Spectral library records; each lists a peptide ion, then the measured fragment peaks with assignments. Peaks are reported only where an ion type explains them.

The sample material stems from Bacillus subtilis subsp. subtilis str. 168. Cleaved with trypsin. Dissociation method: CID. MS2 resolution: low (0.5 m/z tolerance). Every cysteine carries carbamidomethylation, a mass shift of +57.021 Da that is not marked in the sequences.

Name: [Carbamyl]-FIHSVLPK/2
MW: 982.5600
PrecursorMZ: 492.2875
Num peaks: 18
163.04 10 a1+
244.12 33 y2+
340.77 80 y6++
357.25 12 y3+
397.32 52 y7++
413.31 5 a3+
441.25 21 b3+
483.12 40 precursor-H2O++
543.35 58 y5+
544.34 10 y5+ 13C
609.31 14 b5-H2O+
627.27 20 b5+
680.40 100 y6+
681.43 16 y6+ 13C
740.43 56 b6+
741.45 10 b6+ 13C
793.53 15 y7+
794.56 5 y7+ 13C
How sure: 85%

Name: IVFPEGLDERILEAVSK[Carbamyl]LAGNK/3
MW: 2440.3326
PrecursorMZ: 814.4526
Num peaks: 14
318.24 3 y3+
360.22 4 b3+
389.30 2 y4+
502.40 3 y5+
673.54 5 y6+
695.06 15 y19+++
738.34 20 b7-H2O+
760.62 9 y7+
761.59 3 y7+ 13C
792.38 8 b14++
1042.05 100 y19++
1059.69 3 y10+
1060.79 3 y10+ 13C
1062.98 15 b19++
How sure: 90%